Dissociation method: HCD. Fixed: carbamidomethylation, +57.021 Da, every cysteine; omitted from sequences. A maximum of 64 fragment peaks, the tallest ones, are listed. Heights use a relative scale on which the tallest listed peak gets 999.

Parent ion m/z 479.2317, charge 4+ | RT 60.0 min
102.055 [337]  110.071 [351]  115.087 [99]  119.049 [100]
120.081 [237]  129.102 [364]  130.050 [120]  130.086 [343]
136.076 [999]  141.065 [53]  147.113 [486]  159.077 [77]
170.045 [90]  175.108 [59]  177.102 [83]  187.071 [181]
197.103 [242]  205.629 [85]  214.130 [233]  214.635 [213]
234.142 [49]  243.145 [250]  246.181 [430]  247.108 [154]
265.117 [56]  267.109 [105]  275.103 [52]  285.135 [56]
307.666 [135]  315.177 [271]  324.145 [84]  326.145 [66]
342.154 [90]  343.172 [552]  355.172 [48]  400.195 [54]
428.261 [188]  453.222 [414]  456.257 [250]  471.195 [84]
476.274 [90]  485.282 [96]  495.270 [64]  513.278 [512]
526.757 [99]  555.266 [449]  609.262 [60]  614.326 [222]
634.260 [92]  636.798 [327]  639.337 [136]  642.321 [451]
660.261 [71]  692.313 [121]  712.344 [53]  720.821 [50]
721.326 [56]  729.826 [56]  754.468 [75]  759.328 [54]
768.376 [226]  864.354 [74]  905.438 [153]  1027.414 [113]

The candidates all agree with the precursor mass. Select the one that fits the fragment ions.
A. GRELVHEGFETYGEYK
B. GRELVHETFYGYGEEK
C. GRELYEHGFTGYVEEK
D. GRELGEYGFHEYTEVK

(D)
Ion matches (b and y): 5 for A, 5 for B, 5 for C and 16 for D.

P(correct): 0.99
Ions assigned:
y1	147.113
y2	246.181
y4	476.274
y5	639.337
y6	768.376
y7	905.438
y7++	453.222
y8++	526.757
y9++	555.266
y10++	636.798
y12++	729.826
b2	214.130
b3	343.172
b4	456.257
b5	513.278
b6	642.321
y1-H2O	129.102
y1-NH3	130.086
y11-H2O++	692.313
y12-H2O++	720.821
b2-NH3	197.103
b3-NH3	326.145
b5-H2O	495.270
a3	315.177
a4	428.261
a5	485.282
a6	614.326
internal GE-CO	159.077
internal GE	187.071
internal YT-H2O	247.108
internal YT	265.117
internal HE	267.109
internal FH	285.135
internal GFH	342.154
internal GFHE	471.195
imm E	102.055
imm H	110.071
imm F	120.081
imm Y	136.076
y12-H2O++ isotope	721.326